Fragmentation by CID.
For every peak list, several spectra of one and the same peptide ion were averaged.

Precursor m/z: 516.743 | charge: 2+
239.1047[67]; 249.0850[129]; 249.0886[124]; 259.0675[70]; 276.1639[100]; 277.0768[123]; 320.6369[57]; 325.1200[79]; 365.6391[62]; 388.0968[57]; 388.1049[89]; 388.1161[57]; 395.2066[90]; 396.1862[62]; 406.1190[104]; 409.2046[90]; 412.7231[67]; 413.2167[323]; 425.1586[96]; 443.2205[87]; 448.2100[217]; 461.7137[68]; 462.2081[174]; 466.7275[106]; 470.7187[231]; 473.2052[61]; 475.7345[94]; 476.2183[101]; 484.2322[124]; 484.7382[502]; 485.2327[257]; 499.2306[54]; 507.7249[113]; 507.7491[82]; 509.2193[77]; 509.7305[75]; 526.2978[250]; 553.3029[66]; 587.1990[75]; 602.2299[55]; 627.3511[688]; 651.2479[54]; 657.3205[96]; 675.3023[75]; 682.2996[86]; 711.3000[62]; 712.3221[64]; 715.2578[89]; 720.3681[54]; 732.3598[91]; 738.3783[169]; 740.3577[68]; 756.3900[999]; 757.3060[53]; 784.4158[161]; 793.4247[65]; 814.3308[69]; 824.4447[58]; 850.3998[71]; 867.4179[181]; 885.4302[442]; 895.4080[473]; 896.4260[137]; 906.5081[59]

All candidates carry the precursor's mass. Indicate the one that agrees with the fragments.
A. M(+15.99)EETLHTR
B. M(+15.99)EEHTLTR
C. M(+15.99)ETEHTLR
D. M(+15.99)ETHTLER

A, which is M(+15.99)EETLHTR.

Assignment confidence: high
Peak annotations: y6 (756.3900), y5 (627.3511), p-CH4SO 2+ (484.7382), y7 (885.4302), y3 (413.2167), p-CH4SO 2+ isotope (485.2327), y4 (526.2978), y7-H2O (867.4179), y6-H2O (738.3783), a2 (249.0886), b2 (277.0768), p-H2O 2+ (507.7249), b3 (406.1190), y2 (276.1639), y3-H2O (395.2066), y7 2+ (443.2205), b2-H2O (259.0675), y3-NH3 (396.1862), b3-H2O (388.1161), b5-H2O (602.2299), b6 (757.3060)